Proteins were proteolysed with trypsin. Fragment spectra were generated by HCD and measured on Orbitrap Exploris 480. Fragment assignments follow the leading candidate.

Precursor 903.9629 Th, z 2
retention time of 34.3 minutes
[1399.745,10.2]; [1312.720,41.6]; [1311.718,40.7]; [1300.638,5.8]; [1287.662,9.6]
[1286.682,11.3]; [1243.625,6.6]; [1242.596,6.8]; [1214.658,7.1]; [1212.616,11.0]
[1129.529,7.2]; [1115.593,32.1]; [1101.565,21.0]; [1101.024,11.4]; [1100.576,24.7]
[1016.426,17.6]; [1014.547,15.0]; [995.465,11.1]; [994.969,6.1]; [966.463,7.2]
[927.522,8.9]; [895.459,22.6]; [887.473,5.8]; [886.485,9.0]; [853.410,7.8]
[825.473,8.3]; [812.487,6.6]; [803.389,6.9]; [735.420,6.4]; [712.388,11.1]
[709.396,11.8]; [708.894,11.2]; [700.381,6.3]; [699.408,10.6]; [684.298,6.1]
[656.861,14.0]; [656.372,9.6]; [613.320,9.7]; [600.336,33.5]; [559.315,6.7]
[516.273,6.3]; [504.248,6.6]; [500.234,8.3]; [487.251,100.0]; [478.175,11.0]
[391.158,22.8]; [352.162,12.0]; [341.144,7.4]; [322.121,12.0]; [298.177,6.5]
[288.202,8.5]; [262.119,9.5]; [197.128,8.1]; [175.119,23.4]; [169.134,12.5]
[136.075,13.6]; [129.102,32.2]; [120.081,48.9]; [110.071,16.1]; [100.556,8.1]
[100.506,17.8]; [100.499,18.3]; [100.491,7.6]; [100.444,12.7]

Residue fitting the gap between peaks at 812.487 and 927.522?
The match is aspartate (D): gap 115.035, residue mass 115.027.

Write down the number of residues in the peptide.
Its length is 18 residues.

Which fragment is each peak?
y5 487.25 | imm F 120.08 | y13 iso1 1312.72 | y13 1311.72 | y6 600.34 | y1-H2O 129.10 | y11 1115.59 | y10 1014.55 | b3 322.12 | b5-H2O 478.18 | y7 699.41 | internal PVTSDL 613.32 | y9 927.52 | internal PVTSD 500.23 | internal PGGE 341.14 | y12 1214.66 | y8 812.49 | internal PVT 298.18

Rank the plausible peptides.
ACFSSPVTSDLVLPGGEK
Confidence in the match: 0.90
Other contenders: none